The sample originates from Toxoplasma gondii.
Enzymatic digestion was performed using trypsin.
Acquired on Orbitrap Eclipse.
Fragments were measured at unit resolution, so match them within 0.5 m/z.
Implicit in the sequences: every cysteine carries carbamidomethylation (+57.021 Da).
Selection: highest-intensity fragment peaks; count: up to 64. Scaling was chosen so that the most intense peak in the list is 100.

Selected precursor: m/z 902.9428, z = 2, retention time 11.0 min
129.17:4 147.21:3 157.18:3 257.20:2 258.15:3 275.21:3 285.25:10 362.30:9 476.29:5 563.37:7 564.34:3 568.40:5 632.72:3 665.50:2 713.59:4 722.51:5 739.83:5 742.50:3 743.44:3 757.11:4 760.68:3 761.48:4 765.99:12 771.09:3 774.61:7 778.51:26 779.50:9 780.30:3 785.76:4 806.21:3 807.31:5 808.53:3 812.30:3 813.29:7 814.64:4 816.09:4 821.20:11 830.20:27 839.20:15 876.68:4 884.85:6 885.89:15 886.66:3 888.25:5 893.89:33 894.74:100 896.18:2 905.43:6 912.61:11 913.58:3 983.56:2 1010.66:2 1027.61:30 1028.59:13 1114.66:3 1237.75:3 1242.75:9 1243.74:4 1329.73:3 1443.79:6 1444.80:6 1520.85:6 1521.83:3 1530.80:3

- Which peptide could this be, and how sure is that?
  {"RKPGESSAVDSQSNSQK": "secure, 99%"}

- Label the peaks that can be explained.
  147.21	y1
275.21	y2
362.30	y3
476.29	y4
563.37	y5
778.51	y7
1237.75	y12
1520.85	y15
285.25	b2
568.40	b5
742.50	b7
912.61	b9
1027.61	b10
1114.66	b11
1242.75	b12
1329.73	b13
1443.79	b14
1530.80	b15
765.99	b15++
830.20	b16++
258.15	y2-NH3
761.48	y7-NH3
1010.66	b10-NH3
821.20	b16-H2O++
893.89	precursor-H2O++
564.34	y5 isotope
779.50	y7 isotope
913.58	b9 isotope
1028.59	b10 isotope
1243.74	b12 isotope
1444.80	b14 isotope
1521.83	y15 isotope

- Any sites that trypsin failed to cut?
  1, located after R1.

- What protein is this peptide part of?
  Adaptin c-terminal domain-containing protein (TGME49_272600, S8F1V8), residues 618 to 634.